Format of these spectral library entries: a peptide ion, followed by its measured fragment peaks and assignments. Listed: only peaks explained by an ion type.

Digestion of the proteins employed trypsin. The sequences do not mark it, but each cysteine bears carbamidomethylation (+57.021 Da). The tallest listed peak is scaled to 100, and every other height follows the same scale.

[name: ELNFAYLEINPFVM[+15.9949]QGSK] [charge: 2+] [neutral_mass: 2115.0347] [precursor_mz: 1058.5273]
120.081 | 12 imm(F)
225.123 | 13 b2-H2O
243.133 | 40 b2
262.118 | 21 internal NF
333.154 | 17 internal NFA
339.165 | 24 b3-H2O
357.176 | 38 b3
458.236 | 15 internal NPFV
502.263 | 14 y5-CH4SO
557.272 | 18 b5-H2O
566.259 | 43 y5
665.327 | 24 y6
738.343 | 20 b6
845.448 | 49 y8-CH4SO
909.447 | 100 y8
959.494 | 38 y9-CH4SO
1023.490 | 74 y9
1136.575 | 46 y10
1265.623 | 21 y11
1378.692 | 18 y12
1541.759 | 57 y13
Probability correct: 0.99

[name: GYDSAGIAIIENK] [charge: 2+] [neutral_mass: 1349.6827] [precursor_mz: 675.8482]
129.102 | 39 y1-H2O
136.076 | 56 imm(Y)
147.113 | 14 y1
193.097 | 100 a2
221.092 | 42 b2
242.150 | 12 internal AGI
244.128 | 11 y2-NH3
261.156 | 38 y2
313.186 | 9 internal AGIA
331.125 | 9 internal DSAG
336.119 | 27 b3
372.187 | 15 y3-H2O
390.199 | 15 y3
503.281 | 37 y4
616.366 | 17 y5
687.404 | 43 y6
857.511 | 57 y8
Probability correct: 0.99

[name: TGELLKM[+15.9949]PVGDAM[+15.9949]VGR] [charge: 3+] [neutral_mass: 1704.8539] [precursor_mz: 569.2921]
131.081 | 16 a2
159.076 | 52 b2
175.119 | 35 y1
288.118 | 46 b3
300.154 | 14 internal GEL
331.208 | 11 y3
401.202 | 18 b4
485.282 | 33 y5-CH4SO
514.287 | 19 b5
549.280 | 30 y5
600.309 | 12 y6-CH4SO
642.380 | 14 b6
657.330 | 100 y7-CH4SO
721.328 | 91 y7
725.417 | 12 b7-CH4SO
771.405 | 19 b7-H2O
789.416 | 34 b7
853.449 | 40 y9-CH4SO
917.449 | 42 y9
1000.487 | 10 y10-CH4SO
Probability correct: 0.99

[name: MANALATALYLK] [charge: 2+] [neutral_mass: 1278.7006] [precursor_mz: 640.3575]
104.053 | 31 imm(M)
129.102 | 45 y1-H2O
130.086 | 11 y1-NH3
136.075 | 100 imm(Y)
147.112 | 52 y1
158.092 | 11 internal AN-CO
175.090 | 60 a2
186.087 | 32 internal AN
203.084 | 31 b2
257.123 | 17 internal ANA
260.195 | 22 y2
317.127 | 58 b3
388.163 | 37 b4
423.259 | 29 y3
536.342 | 24 y4
607.378 | 10 y5
708.427 | 35 y6
779.464 | 84 y7
892.547 | 58 y8
963.586 | 21 y9
1077.625 | 20 y10
Probability correct: 0.99

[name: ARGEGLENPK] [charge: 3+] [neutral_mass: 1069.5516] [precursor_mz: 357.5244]
102.055 | 18 imm(E)
129.102 | 76 y1-H2O
130.086 | 39 y1-NH3
147.112 | 51 y1
211.118 | 27 b2-NH3
226.154 | 19 y2-H2O
228.145 | 15 b2
244.092 | 9 internal GEG
244.165 | 100 y2
341.181 | 14 y3-NH3
386.212 | 16 a4
414.209 | 29 b4
443.235 | 19 a5
453.219 | 27 b5-H2O
469.239 | 46 y4-H2O
471.230 | 99 b5
487.249 | 61 y4
556.318 | 20 a6
584.313 | 9 b6
Probability correct: 0.99

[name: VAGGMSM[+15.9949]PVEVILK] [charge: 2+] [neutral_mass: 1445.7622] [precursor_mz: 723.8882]
104.053 | 9 imm(M)
129.102 | 13 y1-H2O
130.086 | 6 y1-NH3
143.118 | 24 a2
147.113 | 16 y1
171.113 | 21 b2
186.087 | 7 internal AGG
199.180 | 14 internal IL-CO
227.175 | 13 internal IL
228.134 | 7 b3
260.196 | 20 y2
285.155 | 10 b4
317.127 | 10 internal AGGM
326.169 | 9 internal PVE
373.280 | 17 y3
425.238 | 22 internal PVEV
472.347 | 14 y4
538.323 | 17 internal PVEVI
601.391 | 12 y5
651.406 | 7 internal PVEVIL
691.888 | 6 prec-CH4SO²⁺
797.511 | 100 y7
880.547 | 8 y8-CH4SO
944.547 | 15 y8
967.580 | 21 y9-CH4SO
1031.579 | 28 y9
1212.663 | 14 y12-CH4SO
1276.662 | 9 y12
Probability correct: 0.99